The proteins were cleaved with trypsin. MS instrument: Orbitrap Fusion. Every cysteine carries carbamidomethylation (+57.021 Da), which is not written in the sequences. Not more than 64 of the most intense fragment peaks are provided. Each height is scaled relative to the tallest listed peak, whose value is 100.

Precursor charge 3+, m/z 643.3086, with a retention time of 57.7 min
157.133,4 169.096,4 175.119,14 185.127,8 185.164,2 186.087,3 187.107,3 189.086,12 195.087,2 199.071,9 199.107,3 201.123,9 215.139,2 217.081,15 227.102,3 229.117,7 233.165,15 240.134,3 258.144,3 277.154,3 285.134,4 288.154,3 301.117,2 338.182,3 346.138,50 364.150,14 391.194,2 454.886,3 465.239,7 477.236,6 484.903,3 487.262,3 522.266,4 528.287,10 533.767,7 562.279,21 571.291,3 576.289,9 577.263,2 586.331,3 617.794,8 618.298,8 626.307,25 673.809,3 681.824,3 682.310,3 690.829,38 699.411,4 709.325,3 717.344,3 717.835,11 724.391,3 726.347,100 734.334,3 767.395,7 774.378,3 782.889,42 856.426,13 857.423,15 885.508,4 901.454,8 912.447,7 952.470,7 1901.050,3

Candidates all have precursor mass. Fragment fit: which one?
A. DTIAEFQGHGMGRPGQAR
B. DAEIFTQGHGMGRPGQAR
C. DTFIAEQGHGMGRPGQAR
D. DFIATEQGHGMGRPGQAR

The answer is C, DTFIAEQGHGMGRPGQAR.

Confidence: 99%
Assignments: y(14)^2 = 726.347, b(3)-18 = 346.138, y(15)^2 = 782.889, y(13)^2 = 690.829, y(12)^2 = 626.307, y(11)^2 = 562.279, b(2) = 217.081, y(1) = 175.119, b(3) = 364.150, y(16)^2 = 856.426, a(2) = 189.086, y(14)-17^2 = 717.835, y(5) = 528.287, b(2)-18 = 199.071, internal-IA = 185.127, y(12)-17^2+i = 618.298, y(12)-17^2 = 617.794, y(9)-17 = 912.447, y(10)^2 = 533.767, y(9)^2 = 465.239, b(4) = 477.236, y(15)^3 = 522.266, internal-IA-28 = 157.133, y(15)-17^2 = 774.378, y(13)-18^2 = 681.824, y(13)-17^2 = 682.310, internal-QG = 186.087, y(14)-18^2 = 717.344, internal-GH = 195.087